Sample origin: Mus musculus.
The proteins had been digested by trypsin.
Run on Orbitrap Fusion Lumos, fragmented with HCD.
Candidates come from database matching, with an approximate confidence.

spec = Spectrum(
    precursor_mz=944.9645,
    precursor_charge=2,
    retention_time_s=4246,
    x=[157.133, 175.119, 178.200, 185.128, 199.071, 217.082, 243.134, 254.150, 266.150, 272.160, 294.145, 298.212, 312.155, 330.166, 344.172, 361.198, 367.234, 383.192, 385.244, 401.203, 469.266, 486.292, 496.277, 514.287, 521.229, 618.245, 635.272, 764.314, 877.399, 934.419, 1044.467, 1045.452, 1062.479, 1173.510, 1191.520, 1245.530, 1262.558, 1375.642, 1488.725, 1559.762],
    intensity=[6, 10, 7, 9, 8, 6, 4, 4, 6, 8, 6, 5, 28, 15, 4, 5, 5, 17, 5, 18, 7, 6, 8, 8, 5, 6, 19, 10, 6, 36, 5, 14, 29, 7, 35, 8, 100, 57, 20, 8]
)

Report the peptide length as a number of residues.
It contains 16 residues.

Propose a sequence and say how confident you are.
ESLALIAEQGLENC[Carbamidomethyl]WR (prob. 99%)

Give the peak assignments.
157.133  int(LA-CO)
175.119  y1
185.128  int(LA)
199.071  b2-H2O
217.082  b2
243.134  int(LE)
254.150  int(SLA-H2O)
272.160  int(SLA)
298.212  int(LAL)
312.155  b3-H2O
330.166  b3
344.172  y2-NH3
361.198  y2
383.192  b4-H2O
385.244  int(SLAL)
401.203  b4
486.292  a5
496.277  b5-H2O
514.287  b5
521.229  y3
618.245  y4-NH3
635.272  y4
764.314  y5
877.399  y6
934.419  y7
1044.467  y8-H2O
1045.452  y8-NH3
1062.479  y8
1173.510  y9-H2O
1191.520  y9
1245.530  y10-NH3
1262.558  y10
1375.642  y11
1488.725  y12
1559.762  y13

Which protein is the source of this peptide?
Alanine--glyoxylate aminotransferase (Agxt, O35423), residues 296 to 311.